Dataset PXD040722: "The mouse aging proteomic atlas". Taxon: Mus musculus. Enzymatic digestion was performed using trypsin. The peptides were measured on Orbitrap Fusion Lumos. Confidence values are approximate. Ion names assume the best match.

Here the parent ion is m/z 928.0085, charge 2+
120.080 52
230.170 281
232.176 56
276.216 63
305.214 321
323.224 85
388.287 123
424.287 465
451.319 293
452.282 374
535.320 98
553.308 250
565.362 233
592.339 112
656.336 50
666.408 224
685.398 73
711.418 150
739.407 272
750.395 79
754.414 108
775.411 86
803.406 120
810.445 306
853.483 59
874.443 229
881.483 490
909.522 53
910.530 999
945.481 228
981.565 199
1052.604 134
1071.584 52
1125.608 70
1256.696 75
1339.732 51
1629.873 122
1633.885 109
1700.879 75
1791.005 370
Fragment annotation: [(451.319, "y_1"), (565.362, "y_2"), (666.408, "y_3"), (910.530, "y_5"), (981.565, "y_6"), (1052.604, "y_7"), (1256.696, "y_9"), (452.282, "b_1"), (656.336, "b_3"), (803.406, "b_4"), (874.443, "b_5"), (945.481, "b_6"), (1339.732, "y_10-CH4SO"), (535.320, "b_2-CH4SO"), (592.339, "b_3-CH4SO"), (739.407, "b_4-CH4SO"), (810.445, "b_5-CH4SO"), (881.483, "b_6-CH4SO"), (1125.608, "b_8-CH4SO"), (424.287, "a_1"), (775.411, "a_4"), (120.080, "immonium F"), (305.214, "intact tag")]
Assignment: (+304.21)-FM(+15.99)GFAAPFTNK(+304.21) (high)
Chemical formula: C75[13C]14H133N15[15N]4O21S | Theoretical neutral mass: 1853.9995 Da | Backbone bonds with an ion: 9 of 10 | Measured neutral mass: 1854.002 Da | Specificity: one end was not made by the enzyme